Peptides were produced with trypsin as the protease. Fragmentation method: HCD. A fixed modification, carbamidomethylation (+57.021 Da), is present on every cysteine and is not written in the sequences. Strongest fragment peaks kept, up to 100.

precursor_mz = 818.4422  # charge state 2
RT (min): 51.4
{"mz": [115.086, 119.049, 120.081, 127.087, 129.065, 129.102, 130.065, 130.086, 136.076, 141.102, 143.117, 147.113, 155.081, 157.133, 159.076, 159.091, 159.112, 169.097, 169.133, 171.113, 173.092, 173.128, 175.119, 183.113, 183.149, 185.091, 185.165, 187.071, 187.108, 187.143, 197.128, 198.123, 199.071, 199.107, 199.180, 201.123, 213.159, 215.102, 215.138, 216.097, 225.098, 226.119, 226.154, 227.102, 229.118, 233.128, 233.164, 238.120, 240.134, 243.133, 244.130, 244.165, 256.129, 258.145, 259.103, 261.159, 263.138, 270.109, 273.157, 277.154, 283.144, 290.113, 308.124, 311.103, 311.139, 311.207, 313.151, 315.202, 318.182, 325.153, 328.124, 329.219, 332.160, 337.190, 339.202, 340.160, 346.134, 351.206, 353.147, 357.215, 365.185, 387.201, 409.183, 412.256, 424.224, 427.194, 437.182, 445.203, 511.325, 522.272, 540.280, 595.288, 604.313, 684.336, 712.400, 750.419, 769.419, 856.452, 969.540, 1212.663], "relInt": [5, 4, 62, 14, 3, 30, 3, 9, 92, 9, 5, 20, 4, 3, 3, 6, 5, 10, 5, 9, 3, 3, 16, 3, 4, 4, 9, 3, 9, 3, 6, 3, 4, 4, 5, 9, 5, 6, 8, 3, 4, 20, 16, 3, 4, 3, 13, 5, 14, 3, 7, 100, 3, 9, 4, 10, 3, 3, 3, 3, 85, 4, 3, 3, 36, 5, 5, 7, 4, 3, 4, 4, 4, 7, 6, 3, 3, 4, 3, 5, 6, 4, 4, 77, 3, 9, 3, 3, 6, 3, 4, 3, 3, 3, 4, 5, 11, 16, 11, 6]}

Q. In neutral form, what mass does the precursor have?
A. 1634.870 Da, which is the difference m/z − 1.00728 multiplied by 2.

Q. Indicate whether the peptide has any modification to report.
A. No, nothing to report.

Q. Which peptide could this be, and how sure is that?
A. YFIGSVLSGGGSVPAPK - 0.99

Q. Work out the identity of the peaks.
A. 120.081 = imm F, 129.102 = y1-H2O, 130.086 = y1-NH3, 136.076 = imm Y, 141.102 = internal PA-CO, 143.117 = internal IG-CO, 147.113 = y1, 159.112 = internal SV-CO, 169.097 = internal PA, 169.133 = internal VP-CO, 171.113 = internal IG, 173.128 = internal LS-CO, 183.113 = internal LS-H2O, 185.165 = internal VL-CO, 187.108 = internal SV, 197.128 = internal VP, 201.123 = internal LS, 213.159 = internal VL, 226.119 = internal GSV-H2O, 226.154 = y2-H2O, 233.164 = internal FI-CO, 240.134 = internal IGS-H2O, 244.130 = internal GSV, 244.165 = y2, 258.145 = internal IGS, 259.103 = internal SGGG, 261.159 = internal FI, 283.144 = a2, 311.139 = b2, 315.202 = y3, 318.182 = internal FIG, 357.215 = internal IGSV, 412.256 = y4, 424.224 = b3, 511.325 = y5, 712.400 = y8, 769.419 = y9, 856.452 = y10, 969.540 = y11, 1212.663 = y14

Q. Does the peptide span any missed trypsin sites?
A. The peptide contains none.